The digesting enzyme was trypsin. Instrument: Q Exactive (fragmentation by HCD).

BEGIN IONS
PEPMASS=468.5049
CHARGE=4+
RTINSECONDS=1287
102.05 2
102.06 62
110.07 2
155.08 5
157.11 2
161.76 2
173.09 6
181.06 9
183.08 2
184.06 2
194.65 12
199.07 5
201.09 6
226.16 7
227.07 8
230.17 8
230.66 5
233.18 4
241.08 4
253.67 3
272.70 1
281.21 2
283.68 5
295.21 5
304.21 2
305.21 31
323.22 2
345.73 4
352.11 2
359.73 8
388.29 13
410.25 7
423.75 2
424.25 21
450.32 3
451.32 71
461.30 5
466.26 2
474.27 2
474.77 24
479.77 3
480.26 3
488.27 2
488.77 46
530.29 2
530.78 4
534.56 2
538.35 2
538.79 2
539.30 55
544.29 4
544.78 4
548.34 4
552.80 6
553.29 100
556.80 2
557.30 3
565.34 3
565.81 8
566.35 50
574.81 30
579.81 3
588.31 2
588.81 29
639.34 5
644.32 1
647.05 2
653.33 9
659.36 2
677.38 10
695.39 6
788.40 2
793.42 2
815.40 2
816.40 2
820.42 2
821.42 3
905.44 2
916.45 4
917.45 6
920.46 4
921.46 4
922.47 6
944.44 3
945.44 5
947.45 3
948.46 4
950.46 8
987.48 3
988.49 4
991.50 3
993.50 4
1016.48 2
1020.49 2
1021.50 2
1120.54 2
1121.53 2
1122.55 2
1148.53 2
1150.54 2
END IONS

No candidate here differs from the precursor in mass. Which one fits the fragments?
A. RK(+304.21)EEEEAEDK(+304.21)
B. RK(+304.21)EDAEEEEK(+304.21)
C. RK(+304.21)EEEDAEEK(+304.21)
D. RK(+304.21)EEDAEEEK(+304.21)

Choice A, RK(+304.21)EEEEAEDK(+304.21).

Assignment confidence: 0.99
Explained peaks: 553.29 = b6++, 451.32 = y1, 102.06 = immonium E, 566.35 = y2, 488.77 = b5++, 305.21 = whole tag, 588.81 = b7++, 424.25 = b4++, 677.38 = y3-H2O, 653.33 = b8++, 359.73 = b3++, 226.16 = y1++, 695.39 = y3, 201.09 = int EA, 173.09 = int EA-CO, 283.68 = y2++, 295.21 = b2++, 544.78 = b6-NH3++, 544.29 = b6-H2O++, 548.34 = y2-H2O, 479.77 = b5-H2O++, 480.26 = b5-NH3++, 579.81 = b7-H2O++, 183.08 = int EA-H2O, 644.32 = b8-H2O++